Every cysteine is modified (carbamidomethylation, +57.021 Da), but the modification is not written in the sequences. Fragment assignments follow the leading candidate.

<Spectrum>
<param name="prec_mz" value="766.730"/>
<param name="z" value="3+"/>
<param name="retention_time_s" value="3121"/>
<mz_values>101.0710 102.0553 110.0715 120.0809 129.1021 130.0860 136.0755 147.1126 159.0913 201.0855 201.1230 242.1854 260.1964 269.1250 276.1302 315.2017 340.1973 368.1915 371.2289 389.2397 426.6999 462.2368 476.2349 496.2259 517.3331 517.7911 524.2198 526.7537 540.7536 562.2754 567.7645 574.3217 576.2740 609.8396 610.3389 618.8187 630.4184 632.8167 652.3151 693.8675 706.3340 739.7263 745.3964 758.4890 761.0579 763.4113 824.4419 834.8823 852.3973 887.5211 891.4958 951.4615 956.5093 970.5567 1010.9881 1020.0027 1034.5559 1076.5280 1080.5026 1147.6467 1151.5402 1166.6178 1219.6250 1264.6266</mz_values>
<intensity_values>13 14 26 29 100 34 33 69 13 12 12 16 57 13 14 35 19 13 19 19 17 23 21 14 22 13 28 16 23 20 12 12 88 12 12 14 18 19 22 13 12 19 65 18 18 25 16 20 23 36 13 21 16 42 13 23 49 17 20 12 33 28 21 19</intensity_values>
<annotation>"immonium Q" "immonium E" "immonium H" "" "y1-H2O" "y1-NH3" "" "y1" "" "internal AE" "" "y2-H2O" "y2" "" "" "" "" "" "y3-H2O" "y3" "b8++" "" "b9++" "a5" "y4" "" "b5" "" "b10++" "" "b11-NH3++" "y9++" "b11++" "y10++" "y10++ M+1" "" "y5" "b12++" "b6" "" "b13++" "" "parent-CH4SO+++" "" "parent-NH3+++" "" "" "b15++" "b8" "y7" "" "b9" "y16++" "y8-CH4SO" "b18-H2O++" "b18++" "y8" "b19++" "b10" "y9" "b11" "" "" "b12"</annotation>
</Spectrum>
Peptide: SGNQHKAEVEAIM(+15.99)EQLKELK, very high
Elemental formula: C97H164N28O34S
Matched intensity: 73%
Backbone bonds with an ion: 14 of 19
Protein match: Outer dense fiber protein 2 (ODF2, Q5BJF6)
Measured neutral mass: 2297.168 Da
Residues the ladder does not order: S1-Q4, A7-E8, E14-Q15
Another precursor seems to contribute: GPNVFQGYLKDPAK (2+), giving 269.13 b3, 315.20 y3, 368.19 b4, 891.50 y8, 1166.62 y10

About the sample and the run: organism=Homo sapiens. Enzymatic digestion was performed using trypsin. The method of fragmentation was HCD.